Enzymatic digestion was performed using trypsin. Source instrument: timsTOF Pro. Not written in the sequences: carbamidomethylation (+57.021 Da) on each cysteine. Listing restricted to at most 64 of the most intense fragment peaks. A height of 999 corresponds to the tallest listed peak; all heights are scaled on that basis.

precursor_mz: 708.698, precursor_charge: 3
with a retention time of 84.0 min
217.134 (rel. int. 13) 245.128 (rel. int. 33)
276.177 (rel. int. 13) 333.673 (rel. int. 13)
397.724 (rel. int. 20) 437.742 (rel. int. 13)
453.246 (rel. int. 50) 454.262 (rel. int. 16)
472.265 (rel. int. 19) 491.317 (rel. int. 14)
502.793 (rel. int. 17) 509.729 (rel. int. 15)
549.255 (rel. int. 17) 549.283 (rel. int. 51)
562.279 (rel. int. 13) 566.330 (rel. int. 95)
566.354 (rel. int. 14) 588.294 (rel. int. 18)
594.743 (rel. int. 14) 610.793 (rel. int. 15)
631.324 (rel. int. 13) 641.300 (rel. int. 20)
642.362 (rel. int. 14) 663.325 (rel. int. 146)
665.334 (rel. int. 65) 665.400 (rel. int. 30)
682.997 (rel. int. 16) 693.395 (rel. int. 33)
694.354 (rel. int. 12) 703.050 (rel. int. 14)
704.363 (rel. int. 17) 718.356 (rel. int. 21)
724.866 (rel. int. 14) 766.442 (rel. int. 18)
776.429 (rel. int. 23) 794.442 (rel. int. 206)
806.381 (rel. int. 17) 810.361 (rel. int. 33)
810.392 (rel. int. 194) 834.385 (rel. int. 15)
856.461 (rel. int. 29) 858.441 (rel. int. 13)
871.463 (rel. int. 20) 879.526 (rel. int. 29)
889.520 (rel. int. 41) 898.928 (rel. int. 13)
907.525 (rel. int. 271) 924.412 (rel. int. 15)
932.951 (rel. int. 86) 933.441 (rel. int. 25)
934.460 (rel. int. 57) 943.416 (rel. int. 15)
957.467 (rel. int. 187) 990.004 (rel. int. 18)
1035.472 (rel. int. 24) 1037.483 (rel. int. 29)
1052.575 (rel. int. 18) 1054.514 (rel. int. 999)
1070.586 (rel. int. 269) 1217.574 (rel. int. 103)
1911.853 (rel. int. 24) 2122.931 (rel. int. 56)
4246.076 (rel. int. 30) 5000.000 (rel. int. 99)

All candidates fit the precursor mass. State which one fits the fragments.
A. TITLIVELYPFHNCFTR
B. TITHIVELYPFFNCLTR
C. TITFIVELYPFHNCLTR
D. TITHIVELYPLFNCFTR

B fits best. b and y ion matches: 0 for A, 14 for B, 2 for C and 11 for D.

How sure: 90%
Explained peaks: {"int PF-28": 217.134, "int PF": 245.128, "b7^2": 397.724, "b4": 453.246, "b8^2": 454.262, "y4": 549.283, "b5": 566.330, "y5": 663.325, "b6": 665.400, "a7": 766.442, "b7-18": 776.429, "b7": 794.442, "y6": 810.392, "a8": 879.526, "b8-18": 889.520, "b8": 907.525, "y7": 957.467, "y8-17": 1037.483, "b9-18": 1052.575, "y8": 1054.514, "b9": 1070.586, "y9": 1217.574}